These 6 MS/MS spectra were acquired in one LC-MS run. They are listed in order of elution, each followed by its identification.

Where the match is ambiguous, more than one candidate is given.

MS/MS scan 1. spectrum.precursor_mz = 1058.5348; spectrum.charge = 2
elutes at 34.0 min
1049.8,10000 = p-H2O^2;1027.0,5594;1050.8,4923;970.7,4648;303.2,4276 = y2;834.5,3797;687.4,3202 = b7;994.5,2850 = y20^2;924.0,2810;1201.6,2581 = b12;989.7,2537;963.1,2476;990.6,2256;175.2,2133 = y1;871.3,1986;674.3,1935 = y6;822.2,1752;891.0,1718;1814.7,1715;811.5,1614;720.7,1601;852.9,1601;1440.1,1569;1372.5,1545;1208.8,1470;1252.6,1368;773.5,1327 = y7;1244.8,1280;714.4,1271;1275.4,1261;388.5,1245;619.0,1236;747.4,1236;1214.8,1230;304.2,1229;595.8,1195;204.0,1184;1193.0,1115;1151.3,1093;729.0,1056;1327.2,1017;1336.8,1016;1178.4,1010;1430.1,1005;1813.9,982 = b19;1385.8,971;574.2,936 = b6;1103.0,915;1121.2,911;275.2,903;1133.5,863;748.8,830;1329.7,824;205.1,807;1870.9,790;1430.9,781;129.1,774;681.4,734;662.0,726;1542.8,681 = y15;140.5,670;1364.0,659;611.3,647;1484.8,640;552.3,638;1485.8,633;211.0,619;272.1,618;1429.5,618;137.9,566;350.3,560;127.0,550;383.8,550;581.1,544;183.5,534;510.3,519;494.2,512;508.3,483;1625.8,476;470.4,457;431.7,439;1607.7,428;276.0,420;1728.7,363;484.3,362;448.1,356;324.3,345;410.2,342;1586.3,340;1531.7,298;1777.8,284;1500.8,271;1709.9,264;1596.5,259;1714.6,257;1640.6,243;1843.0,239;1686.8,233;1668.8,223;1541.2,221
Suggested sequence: KSGETALGQAEEAAVGQADKR
Confidence in the match: firm
Formula: C86H146N28O34
Species: Mus musculus
Neutral mass: 2115.055 Da

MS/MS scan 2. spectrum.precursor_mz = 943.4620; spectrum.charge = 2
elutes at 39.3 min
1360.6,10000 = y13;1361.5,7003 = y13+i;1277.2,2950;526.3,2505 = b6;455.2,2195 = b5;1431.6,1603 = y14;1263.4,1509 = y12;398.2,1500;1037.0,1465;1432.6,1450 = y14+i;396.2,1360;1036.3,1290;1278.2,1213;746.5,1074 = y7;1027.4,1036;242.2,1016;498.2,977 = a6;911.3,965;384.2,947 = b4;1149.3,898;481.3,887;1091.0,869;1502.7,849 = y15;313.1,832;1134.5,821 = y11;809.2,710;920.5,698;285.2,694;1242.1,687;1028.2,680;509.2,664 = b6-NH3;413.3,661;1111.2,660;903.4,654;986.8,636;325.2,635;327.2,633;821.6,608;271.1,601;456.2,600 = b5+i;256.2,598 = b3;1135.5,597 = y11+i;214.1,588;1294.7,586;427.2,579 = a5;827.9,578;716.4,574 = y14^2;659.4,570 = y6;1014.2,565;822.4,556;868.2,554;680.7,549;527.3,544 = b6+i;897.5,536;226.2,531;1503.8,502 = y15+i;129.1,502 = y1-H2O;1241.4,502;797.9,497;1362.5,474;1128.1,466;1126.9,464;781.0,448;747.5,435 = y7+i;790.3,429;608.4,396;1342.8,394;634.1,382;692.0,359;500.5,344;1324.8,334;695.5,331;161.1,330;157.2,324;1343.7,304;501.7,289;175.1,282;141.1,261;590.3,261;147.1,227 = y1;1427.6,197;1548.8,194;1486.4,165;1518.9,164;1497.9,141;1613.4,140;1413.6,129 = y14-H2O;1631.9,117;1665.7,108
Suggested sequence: AALQAAPESADDSPSQLSK
Confidence in the match: firm
Formula: C78H128N22O32
Species: Mus musculus
Neutral mass: 1884.909 Da

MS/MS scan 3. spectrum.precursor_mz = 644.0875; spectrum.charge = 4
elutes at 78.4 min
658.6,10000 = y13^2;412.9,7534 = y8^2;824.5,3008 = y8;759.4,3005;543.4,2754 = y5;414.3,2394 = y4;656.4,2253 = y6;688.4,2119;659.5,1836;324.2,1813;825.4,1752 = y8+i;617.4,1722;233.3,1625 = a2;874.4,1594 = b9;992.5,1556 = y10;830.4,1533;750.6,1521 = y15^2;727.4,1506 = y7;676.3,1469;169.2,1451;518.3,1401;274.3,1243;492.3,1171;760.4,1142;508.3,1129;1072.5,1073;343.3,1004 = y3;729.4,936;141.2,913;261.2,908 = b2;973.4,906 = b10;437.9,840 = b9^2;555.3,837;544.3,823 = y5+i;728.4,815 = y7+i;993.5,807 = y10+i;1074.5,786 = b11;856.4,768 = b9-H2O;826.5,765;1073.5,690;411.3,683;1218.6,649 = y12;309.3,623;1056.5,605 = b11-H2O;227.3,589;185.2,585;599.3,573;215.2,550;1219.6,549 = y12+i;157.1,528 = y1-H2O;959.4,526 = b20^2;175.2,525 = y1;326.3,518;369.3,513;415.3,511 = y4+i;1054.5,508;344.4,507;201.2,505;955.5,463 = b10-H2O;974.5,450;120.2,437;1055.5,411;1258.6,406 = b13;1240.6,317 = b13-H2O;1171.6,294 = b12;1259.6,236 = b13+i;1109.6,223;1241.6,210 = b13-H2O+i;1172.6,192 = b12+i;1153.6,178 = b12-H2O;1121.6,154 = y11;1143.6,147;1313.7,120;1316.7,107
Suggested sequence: LFGTSPAAEVTPSPPEPAPALEAPAR
Confidence in the match: firm
Formula: C116H181N29O37
Species: Mus musculus
Neutral mass: 2572.321 Da

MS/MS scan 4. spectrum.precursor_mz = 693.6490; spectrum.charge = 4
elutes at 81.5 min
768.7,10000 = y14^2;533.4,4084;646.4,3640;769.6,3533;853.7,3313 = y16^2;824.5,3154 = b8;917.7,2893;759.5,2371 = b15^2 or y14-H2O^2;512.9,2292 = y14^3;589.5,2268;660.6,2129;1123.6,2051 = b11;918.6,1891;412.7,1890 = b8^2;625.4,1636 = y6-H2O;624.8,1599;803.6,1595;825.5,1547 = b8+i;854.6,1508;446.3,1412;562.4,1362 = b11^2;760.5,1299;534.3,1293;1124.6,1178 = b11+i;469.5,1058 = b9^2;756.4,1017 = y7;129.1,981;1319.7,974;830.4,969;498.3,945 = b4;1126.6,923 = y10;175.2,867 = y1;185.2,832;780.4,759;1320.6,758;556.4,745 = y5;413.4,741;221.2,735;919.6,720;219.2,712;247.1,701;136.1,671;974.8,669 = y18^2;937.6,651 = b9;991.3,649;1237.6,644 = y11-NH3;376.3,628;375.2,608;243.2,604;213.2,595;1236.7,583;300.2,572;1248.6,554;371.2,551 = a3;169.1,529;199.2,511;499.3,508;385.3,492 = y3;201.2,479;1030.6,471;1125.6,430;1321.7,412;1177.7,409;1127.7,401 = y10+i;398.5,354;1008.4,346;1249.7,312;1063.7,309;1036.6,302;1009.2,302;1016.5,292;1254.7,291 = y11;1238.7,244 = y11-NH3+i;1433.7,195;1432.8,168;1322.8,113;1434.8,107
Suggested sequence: LREVPTGALEGLPALKELQLSGNPLR
Confidence in the match: firm
Formula: C123H211N35O37
Species: Mus musculus
Neutral mass: 2770.567 Da

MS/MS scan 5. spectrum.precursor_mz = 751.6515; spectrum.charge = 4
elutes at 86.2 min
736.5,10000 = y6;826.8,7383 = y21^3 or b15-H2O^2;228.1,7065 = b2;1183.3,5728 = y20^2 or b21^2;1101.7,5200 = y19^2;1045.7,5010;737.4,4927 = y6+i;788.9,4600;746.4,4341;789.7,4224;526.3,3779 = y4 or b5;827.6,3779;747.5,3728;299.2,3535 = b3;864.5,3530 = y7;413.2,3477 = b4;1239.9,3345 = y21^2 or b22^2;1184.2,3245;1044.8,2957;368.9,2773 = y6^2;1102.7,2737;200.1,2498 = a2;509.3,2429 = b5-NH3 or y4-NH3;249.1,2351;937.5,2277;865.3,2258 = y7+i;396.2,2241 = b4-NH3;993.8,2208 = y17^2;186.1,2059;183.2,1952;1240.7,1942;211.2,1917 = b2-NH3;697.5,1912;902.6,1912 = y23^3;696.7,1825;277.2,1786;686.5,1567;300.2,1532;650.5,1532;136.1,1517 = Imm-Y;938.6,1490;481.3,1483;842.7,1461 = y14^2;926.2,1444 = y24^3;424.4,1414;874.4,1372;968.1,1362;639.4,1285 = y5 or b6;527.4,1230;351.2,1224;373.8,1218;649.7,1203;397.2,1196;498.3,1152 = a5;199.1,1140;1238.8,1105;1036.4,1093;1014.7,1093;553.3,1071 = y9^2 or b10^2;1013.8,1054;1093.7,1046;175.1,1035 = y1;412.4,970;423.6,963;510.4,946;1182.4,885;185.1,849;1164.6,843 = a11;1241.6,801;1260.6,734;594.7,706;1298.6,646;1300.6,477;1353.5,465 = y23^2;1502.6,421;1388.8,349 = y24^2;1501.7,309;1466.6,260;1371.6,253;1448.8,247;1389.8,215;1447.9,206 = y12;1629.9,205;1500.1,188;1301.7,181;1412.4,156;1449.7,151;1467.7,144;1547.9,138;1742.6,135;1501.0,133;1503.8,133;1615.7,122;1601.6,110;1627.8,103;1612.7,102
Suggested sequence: LNANILYLCSSQHVNLDQLQPLHTLR
Confidence in the match: firm
Formula: C132H215N39O39S
Species: Mus musculus
Neutral mass: 3002.577 Da

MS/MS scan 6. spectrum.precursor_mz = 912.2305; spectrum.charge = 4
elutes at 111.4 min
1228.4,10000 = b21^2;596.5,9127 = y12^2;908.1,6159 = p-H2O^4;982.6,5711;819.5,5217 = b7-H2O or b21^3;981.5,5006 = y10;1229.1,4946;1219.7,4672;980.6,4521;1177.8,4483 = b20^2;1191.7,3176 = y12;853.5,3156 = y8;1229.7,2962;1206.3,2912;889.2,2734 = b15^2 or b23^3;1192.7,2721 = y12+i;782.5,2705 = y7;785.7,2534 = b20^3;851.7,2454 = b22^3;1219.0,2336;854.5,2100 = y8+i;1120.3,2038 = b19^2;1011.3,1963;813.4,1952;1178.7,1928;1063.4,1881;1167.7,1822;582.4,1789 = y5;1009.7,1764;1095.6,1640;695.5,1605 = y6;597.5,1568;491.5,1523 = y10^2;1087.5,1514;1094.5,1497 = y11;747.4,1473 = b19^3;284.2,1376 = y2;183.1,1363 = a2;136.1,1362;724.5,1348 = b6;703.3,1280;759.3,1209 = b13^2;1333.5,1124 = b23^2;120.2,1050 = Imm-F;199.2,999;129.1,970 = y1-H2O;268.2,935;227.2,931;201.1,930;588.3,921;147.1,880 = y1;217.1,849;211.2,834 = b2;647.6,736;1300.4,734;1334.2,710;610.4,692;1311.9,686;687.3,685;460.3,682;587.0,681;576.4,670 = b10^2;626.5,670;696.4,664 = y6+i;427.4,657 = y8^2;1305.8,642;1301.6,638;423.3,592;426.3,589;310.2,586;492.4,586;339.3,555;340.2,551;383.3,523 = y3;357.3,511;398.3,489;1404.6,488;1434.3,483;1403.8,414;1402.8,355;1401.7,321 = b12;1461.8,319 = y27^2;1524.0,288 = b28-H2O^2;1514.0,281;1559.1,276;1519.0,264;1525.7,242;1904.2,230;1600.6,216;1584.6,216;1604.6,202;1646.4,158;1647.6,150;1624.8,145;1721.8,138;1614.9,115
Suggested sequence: (-17.03)-QVIREDLGKEIHDLFLSFDDTPLGAASLAQVHK
Confidence in the match: firm
Formula: C164H257N43O51
Species: Mus musculus
Neutral mass: 3644.893 Da

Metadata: Sampled organism(s): Mus musculus. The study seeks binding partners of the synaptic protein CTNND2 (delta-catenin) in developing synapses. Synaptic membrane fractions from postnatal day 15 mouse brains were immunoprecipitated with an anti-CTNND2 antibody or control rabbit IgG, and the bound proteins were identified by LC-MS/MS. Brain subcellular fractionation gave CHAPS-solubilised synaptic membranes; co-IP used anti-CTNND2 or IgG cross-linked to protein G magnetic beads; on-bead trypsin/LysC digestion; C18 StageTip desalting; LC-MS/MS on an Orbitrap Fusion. Digestion enzyme: trypsin. Note that the data were acquired on Orbitrap Fusion with HCD fragmentation. Fragment m/z values are accurate only to about 0.5.